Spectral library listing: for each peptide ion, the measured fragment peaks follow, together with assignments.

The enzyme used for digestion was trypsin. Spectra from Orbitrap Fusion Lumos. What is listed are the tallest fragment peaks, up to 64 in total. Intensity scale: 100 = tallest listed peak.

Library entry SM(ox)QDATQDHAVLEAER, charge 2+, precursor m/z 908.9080
1816.827   49
1752.814   66
1734.794   33
1565.718   21 y14-NH3
1550.261   6
1454.701   22 y13
1339.657   39 y12
1268.623   74 y11
1168.562   14
1167.576   33 y10
1150.565   9
1136.490   7 b11-CH4SO
1039.519   59 y9
1037.424   10 b10-CH4SO
1030.388   8 b9
966.402   7
938.401   9
924.486   100 y8
850.349   8
834.867   5
787.430   45 y7
782.871   12 y14-H2O(2+)
727.843   8 y13(2+)
716.391   49 y6
670.835   10
670.325   12 y12(2+)
627.307   5
617.322   48 y5
546.571   5
504.240   31 y4
478.160   13 b4
462.750   11 y8(2+)
414.162   10 b4-CH4SO
398.166   8
375.197   36 y3
363.133   8 b3
361.214   5
327.130   6
304.160   7 y2
299.135   8 b3-CH4SO
272.491   5
244.092   13 int QD
235.074   26 b2
225.923   5
218.048   6
200.038   6
196.552   4
193.627   4
190.503   4
175.119   33 y1
171.076   8 b2-CH4SO
167.954   4
154.050   10
153.066   5
145.343   3
143.081   8
141.273   4
136.039   10
110.071   4 immonium H
101.071   11 immonium Q
100.110   3
Conf.: 99%